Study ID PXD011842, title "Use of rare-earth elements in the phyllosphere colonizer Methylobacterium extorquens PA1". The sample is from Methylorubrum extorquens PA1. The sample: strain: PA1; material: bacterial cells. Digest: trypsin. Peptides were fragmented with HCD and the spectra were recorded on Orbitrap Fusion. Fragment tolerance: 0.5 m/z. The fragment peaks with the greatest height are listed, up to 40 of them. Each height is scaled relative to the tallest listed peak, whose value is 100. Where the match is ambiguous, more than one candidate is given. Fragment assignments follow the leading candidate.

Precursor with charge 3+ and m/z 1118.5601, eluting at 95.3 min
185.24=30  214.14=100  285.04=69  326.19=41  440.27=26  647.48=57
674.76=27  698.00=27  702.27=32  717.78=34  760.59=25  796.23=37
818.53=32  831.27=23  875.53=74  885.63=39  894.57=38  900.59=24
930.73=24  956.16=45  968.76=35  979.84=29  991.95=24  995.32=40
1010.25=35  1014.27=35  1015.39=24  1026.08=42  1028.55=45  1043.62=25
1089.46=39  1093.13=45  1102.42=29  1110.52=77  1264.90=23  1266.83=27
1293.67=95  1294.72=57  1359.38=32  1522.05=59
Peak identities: none
Peptide matches: unknown
Observed mass: 3352.658 Da